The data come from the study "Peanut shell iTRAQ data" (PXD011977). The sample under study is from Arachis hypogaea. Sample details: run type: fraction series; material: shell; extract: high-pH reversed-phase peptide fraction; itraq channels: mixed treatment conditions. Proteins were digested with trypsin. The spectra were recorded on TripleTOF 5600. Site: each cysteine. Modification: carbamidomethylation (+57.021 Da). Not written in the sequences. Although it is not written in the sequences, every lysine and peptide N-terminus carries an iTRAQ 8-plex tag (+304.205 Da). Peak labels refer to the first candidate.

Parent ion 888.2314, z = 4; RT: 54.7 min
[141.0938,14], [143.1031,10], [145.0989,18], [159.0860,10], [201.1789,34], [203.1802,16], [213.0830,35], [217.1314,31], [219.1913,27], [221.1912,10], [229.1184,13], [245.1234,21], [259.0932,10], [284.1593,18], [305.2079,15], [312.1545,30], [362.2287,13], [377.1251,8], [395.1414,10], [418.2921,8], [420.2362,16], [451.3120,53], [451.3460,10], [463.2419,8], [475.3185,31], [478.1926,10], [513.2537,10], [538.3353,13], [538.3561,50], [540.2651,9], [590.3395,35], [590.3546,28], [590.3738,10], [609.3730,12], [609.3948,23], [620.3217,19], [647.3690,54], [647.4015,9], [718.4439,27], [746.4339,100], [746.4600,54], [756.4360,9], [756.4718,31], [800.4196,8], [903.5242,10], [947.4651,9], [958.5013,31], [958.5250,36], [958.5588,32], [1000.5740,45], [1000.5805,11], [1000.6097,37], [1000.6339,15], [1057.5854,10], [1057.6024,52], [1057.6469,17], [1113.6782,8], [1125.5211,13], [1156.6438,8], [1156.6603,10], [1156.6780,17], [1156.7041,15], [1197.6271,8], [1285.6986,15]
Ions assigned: y1 +K (451.3120); y2 +S (538.3561); y3 +A (609.3948); y5 +FF (903.5242); y6 +P (1000.5740); y7 +L (1113.6782); b1 +G (362.2287); b2 +L (475.3185); b3 +N[Deamidated] (590.3395); b4 +G (647.3690); b5 +V (746.4339); b7 +PD (958.5250); b8 +V (1057.5854); b9 +V (1156.6438); b10 +E (1285.6986); a5 (718.4439); VPD internal (312.1545); CSF-H2O internal (377.1251); CSF internal (395.1414); PDVVE internal (540.2651)
Proposed sequence: GLN[Deamidated]GVPDVVECSFVQSNVTELPFFASK (confidence 99%)
PTMs: deamidation on N3
Chemical formula: C146[13C]14H249N37[15N]2O49S
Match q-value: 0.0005
Precursor neutral mass: 3548.896 Da
Order not fixed by the main ion series: P6-D7, C11-E20